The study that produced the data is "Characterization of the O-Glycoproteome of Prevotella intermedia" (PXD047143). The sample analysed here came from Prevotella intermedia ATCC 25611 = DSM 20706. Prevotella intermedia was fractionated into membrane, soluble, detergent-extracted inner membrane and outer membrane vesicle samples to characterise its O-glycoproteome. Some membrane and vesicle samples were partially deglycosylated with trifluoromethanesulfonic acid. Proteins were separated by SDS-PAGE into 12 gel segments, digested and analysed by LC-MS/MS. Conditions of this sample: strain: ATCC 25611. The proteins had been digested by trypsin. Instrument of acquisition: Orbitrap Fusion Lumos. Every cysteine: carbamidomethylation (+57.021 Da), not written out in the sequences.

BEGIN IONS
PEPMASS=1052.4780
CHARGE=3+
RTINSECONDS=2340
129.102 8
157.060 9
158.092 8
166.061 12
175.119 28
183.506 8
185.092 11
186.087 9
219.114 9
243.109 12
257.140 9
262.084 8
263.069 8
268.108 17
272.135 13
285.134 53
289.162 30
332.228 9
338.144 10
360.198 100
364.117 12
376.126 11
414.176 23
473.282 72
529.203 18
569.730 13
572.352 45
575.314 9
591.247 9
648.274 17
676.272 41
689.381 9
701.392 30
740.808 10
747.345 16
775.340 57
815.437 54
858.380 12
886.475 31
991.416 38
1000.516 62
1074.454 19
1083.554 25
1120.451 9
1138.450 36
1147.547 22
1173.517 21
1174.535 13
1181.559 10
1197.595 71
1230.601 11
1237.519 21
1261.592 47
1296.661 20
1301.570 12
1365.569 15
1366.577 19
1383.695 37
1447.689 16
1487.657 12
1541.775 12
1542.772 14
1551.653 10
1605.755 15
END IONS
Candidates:
1. FHEDFVTDM(ox)VQGGAGTSVNM(ox)NANEVIANR [0.99]
Modified residues: oxidation on M9 and oxidation on M20; Precursor mass error: +1.2 ppm; Share of listed intensity explained: 87%; Backbone bonds with an ion: 22 of 28; Neutral mass: 3154.412 Da; Order taken from the database: F1-H2, T7-D8, G12-A14, G15-T16, S17-V18
Assigned peaks: y1 +R at 175.119; y2 +N at 289.162; y3 +A at 360.198; y4 +I at 473.282; y5 +V at 572.352; y6 +E at 701.392; y7 +N at 815.437; y8 +A at 886.475; y9 +N at 1000.516; y10 +M(ox) at 1147.547; y11 +N at 1261.592; y13 +SV at 1447.689; y15 +GT at 1605.755; b2 +FH at 285.134; b3 +E at 414.176; b4 +D at 529.203; b5 +F at 676.272; b6 +V at 775.340; b8 +TD at 991.416; b9 +M(ox) at 1138.450; b9++ at 569.730; b10 +V at 1237.519; b11 +Q at 1365.569; y1-NH3 at 158.092; y2-NH3 at 272.135; y10-CH4SO at 1083.554; y11-CH4SO at 1197.595; y12-CH4SO at 1296.661; y13-CH4SO at 1383.695; y15-CH4SO at 1541.775; b7-H2O at 858.380; b9-CH4SO at 1074.454; b10-CH4SO at 1173.517; b11-CH4SO at 1301.570; a2 at 257.140; a5 at 648.274; a6 at 747.345; internal QG at 186.087; internal QGG at 243.109; internal NM(ox) at 262.084; internal DM(ox) at 263.069; internal TDM(ox) at 364.117; internal NM(ox)N at 376.126; b11 13C at 1366.577; y15-CH4SO 13C at 1542.772